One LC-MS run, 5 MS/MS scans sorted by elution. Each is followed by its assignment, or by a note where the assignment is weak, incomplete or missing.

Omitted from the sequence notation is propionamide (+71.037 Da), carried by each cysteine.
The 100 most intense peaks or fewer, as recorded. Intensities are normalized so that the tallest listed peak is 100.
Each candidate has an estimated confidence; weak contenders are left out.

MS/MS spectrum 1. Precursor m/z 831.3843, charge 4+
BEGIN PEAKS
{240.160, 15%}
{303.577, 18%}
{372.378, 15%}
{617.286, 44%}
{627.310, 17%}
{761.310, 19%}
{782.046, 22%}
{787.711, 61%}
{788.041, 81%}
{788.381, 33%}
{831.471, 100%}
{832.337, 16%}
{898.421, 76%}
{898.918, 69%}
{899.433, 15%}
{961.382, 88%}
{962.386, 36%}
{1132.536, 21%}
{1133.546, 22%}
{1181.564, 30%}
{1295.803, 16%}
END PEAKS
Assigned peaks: 617.286: y5+, 627.310: y11++, 898.421: y16++, 1132.536: y21++, 787.711: y22+++ +P, 761.310: b6+, 961.382: b8+ +AE, 788.041: y22+++ 13C, 788.381: y22+++ 13C2, 898.918: y16++ 13C, 962.386: b8+ 13C
Interpretation: KCEAEEAEPPAATQPQTSETPTSHLPESER via the M+1 peak, 60%

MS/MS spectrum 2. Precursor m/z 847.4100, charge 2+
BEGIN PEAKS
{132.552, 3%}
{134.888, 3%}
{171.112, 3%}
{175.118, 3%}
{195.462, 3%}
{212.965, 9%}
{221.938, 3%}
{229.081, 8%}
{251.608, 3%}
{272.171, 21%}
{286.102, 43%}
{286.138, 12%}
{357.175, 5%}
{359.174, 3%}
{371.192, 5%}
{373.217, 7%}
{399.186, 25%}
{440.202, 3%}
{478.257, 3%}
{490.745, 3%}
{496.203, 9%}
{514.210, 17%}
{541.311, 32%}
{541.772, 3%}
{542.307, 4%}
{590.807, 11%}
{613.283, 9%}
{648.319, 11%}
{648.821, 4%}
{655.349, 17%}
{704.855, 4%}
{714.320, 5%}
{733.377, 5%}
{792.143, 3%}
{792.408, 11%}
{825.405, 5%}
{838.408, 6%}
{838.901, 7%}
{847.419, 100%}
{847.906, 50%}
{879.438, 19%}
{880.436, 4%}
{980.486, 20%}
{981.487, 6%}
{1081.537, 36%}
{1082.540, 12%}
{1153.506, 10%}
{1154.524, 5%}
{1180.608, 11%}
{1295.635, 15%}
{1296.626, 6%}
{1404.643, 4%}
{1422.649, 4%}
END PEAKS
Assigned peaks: 175.118: y1+ +R, 272.171: y2+ +P, 373.217: y3+ +T, 541.311: y5+ +PA, 655.349: y6+ +N, 792.408: y7+ +H, 879.438: y8+ +S, 980.486: y9+ +T, 490.745: y9++, 1081.537: y10+ +T, 1180.608: y11+ +V, 590.807: y11++, 1295.635: y12+ +D, 648.319: y12++, 704.855: y13++ +L, 733.377: y14++ +G, 229.081: b2+ +(fo)-EA, 286.102: b3+ +G, 399.186: b4+ +L, 514.210: b5+ +D, 613.283: b6+ +V, 714.320: b7+ +T, 1153.506: b11+, 1422.649: b14+ +PAT, 496.203: b5-H2O+, 1404.643: b14-H2O+, 371.192: a4+, 838.408: prec-H2O++, 171.112: int(GL), 286.138: int(GLD), 357.175: int(AGLD), 648.821: y12++ 13C, 880.436: y8+ 13C, 981.487: y9+ 13C, 1082.540: y10+ 13C
Interpretation: (fo)-EAGLDVTTSHNPATPR, 90%

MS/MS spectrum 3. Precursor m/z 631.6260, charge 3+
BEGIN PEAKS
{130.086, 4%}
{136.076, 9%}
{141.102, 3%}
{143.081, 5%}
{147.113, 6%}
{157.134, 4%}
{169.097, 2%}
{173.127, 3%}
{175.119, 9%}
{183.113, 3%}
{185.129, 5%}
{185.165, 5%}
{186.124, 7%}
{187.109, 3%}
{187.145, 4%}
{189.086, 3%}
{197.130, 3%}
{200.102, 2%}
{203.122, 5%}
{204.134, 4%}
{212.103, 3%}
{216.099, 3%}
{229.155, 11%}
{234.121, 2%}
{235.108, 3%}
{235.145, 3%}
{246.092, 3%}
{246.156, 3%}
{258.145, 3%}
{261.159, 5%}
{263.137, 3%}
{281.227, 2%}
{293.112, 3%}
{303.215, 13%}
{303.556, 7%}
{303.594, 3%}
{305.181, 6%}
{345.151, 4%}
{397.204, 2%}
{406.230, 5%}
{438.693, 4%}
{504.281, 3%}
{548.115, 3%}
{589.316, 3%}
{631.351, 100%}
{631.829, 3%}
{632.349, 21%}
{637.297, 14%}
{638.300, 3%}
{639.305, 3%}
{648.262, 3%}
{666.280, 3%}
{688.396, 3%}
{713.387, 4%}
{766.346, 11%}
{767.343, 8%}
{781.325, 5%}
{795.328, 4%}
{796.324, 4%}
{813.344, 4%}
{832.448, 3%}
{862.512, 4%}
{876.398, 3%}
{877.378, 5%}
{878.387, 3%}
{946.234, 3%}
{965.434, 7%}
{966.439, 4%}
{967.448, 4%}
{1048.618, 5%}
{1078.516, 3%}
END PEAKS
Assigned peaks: 147.113: y1+ +K, 204.134: y2+ +G, 305.181: y3+ +T, 406.230: y4+ +T, 637.297: y6+ +GC, 766.346: y7+ +E, 965.434: y9+ +AQ, 1078.516: y10+ +L, 189.086: b2+ +TS, 666.280: b6+, 813.344: b7+ +F, 130.086: y1-NH3+, 186.124: y2-H2O+, 187.109: y2-NH3+, 876.398: y8-H2O+, 877.378: y8-NH3+, 438.693: y8-H2O++, 648.262: b6-H2O+, 795.328: b7-H2O+, 796.324: b7-NH3+, 638.300: y6+ 13C, 639.305: y6+ 13C2, 767.343: y7+ 13C, 878.387: y8-NH3+ 13C, 966.439: y9+ 13C, 967.448: y9+ 13C2
Interpretation: TSDFNTFLAQEGCTTGK via the M+2 peak, 99%

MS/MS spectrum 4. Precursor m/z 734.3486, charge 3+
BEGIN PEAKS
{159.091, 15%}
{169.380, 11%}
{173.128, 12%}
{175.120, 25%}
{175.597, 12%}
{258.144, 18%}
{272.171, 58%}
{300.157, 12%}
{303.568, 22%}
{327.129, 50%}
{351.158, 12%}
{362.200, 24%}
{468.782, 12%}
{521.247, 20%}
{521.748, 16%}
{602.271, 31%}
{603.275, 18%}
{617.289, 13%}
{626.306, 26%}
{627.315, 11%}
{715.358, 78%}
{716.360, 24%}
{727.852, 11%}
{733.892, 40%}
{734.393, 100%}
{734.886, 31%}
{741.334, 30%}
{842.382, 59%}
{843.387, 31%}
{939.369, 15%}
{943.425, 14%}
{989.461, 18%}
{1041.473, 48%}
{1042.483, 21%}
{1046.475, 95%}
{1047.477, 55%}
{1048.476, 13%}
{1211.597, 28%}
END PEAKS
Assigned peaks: 362.200: y3+ +SQK, 626.306: y5+ +TY, 741.334: y6+ +D, 842.382: y7+ +T, 989.461: y8+ +F, 1046.475: y9+ +G, 602.271: b5+, 715.358: b6+ +L, 1041.473: b9+ +PND, 521.247: b9++, 1211.597: b11+ +LG, 258.144: y2-NH3+, 327.129: int(PND), 521.748: b9++ 13C, 603.275: b5+ 13C, 627.315: y5+ 13C, 716.360: b6+ 13C, 843.387: y7+ 13C, 1042.483: b9+ 13C, 1047.477: y9+ 13C, 1048.476: y9+ 13C2
Interpretation: VMSHFLPNDLGFTDTYSQK via the M+1 peak, 99%

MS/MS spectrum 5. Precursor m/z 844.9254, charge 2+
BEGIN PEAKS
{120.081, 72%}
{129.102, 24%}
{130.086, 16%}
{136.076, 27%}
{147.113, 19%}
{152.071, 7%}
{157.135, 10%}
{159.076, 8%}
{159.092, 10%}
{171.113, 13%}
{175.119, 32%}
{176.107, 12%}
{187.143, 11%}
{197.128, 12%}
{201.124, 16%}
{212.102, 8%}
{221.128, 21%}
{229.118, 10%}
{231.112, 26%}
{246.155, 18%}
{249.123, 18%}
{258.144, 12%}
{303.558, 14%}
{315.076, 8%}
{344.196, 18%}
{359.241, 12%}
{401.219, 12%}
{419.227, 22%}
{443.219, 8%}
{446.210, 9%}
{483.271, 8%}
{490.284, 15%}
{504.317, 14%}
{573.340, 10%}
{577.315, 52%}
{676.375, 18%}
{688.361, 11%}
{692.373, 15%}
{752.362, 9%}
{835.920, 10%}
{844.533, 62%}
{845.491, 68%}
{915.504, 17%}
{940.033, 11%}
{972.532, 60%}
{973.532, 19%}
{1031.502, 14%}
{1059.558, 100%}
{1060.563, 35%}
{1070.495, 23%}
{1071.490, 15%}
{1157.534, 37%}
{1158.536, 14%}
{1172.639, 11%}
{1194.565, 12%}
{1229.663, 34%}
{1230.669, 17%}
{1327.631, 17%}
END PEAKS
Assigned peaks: 175.119: y1+ +R, 246.155: y2+ +A, 359.241: y3+ +L, 490.284: y4+ +M, 577.315: y5+ +S, 1070.495: y10+, 1157.534: y11+ +S, 1327.631: y13+ +GL, 249.123: b2+ +FT, 419.227: b4+ +LG, 676.375: b7+ +LSG, 972.532: y10-H3PO4+, 1059.558: y11-H3PO4+, 1172.639: y12-H3PO4+, 1229.663: y13-H3PO4+, 231.112: b2-H2O+, 344.196: b3-H2O+, 401.219: b4-H2O+, 915.504: b10-H3PO4+, 221.128: a2+, 835.920: prec-H2O++, 171.113: int(LG), 201.124: int(LS), 258.144: int(GLS), 120.081: imm. F, 973.532: y10-H3PO4+ 13C, 1060.563: y11-H3PO4+ 13C, 1071.490: y10+ 13C, 1158.536: y11+ 13C, 1230.669: y13-H3PO4+ 13C
Interpretation: FTLGLSGGS(ph)LVSMLAR, 98%

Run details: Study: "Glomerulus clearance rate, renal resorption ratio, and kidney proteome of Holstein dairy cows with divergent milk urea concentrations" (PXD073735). Sampled organism(s): Bos taurus. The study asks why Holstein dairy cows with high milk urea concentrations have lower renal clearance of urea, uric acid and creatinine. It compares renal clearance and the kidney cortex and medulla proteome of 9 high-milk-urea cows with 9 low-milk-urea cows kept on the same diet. Conditions of this sample: strain: German Holstein; material: kidney cortex and medulla; medium: total mixed ration, 15% crude protein. Proteins were proteolysed with trypsin. The instrument in this experiment was Q Exactive HF.